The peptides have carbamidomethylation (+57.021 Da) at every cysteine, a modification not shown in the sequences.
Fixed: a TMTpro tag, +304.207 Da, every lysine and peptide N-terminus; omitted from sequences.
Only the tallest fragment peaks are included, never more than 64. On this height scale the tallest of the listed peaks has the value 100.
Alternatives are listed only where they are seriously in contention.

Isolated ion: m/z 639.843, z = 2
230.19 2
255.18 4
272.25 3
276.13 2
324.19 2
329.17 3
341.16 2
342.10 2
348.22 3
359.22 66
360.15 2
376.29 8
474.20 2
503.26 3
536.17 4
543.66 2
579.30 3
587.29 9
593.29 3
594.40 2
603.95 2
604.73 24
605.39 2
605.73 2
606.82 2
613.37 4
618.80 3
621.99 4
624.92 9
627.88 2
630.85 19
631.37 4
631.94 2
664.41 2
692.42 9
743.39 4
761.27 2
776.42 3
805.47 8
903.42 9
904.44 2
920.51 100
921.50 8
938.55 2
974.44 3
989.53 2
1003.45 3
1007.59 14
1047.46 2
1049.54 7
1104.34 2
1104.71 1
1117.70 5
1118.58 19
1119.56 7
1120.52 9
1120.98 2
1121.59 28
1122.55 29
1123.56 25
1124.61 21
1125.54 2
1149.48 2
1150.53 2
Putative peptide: ACGVLDSPR, 99%
Molecular formula: C47[13C]7H92N14[15N]2O17S
Monoisotopic mass: 1277.6723 Da
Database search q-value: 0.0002
Taxon: Streptomyces formicae
Residues whose order the peaks leave open: P8-R9
Peaks accounted for: 255.18 [y2-NH3]; 272.25 [y2]; 342.10 [y3-NH3]; 348.22 [a1]; 359.22 [y3]; 360.15 [y3 M+1]; 376.29 [b1]; 536.17 [b2]; 587.29 [y5]; 593.29 [b3]; 630.85 [precursor-H2O++]; 692.42 [b4]; 743.39 [y7]; 805.47 [b5]; 903.42 [y8]; 904.44 [y8 M+1]; 920.51 [b6]; 921.50 [b6 M+1]; 989.53 [b7-H2O]; 1007.59 [b7]

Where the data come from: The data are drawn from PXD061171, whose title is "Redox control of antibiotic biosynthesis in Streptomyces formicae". Material from Streptomyces formicae was analysed. Recorded for this sample: material: whole-cell biomass; medium: SFM agar; time: 5 days growth. The peptides result from digestion with trypsin. Acquisition: CID on Orbitrap Eclipse. Expect fragment mass errors of up to 0.5 m/z.